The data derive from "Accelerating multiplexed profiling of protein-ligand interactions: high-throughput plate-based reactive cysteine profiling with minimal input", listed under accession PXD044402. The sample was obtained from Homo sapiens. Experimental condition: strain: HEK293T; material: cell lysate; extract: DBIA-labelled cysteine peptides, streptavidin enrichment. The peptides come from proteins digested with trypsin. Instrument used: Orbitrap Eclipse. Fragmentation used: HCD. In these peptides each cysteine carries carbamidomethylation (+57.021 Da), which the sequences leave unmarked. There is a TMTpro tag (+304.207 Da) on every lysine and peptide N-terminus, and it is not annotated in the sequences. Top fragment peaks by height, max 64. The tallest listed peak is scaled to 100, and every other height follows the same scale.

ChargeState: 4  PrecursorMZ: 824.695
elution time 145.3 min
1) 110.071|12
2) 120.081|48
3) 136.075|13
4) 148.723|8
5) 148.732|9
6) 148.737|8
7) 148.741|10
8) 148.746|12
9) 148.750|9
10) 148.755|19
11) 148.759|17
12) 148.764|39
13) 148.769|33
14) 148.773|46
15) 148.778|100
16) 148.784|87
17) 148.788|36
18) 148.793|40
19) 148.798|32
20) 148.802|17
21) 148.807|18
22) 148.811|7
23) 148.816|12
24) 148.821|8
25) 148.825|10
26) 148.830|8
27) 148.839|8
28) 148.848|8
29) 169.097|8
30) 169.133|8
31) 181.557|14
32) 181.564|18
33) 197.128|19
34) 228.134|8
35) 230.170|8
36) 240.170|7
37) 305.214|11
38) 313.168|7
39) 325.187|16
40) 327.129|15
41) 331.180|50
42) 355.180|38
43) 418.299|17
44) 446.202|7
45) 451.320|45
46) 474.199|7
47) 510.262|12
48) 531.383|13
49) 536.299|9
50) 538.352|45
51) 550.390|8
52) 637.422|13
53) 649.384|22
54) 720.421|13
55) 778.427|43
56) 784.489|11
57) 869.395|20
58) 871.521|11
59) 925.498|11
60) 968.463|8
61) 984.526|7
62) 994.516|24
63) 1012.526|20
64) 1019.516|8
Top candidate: SGSLEFSIAGQPNDFFPVQVSFVSK 90%
Modified residues: only the fixed ones
Formula: C140[13C]14H233N31[15N]4O44
Calculated monoisotopic mass: 3294.7422 Da
Intensity explained: 28%
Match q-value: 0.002
From protein: Coatomer subunit delta (ARCN1, P48444)
Observed mass: 3294.751 Da
Assignments:
* 120.08 = immonium F
* 305.21 = tag ion
* 325.19 = int(PVQ)
* 327.13 = int(PND)
* 451.32 = y1
* 474.20 = int(PNDF)
* 536.30 = b3
* 538.35 = y2
* 637.42 = y3
* 649.38 = b4
* 778.43 = b5
* 784.49 = y4
* 871.52 = y5
* 925.50 = b6
* 984.53 = a7
* 994.52 = b7-H2O
* 1012.53 = b7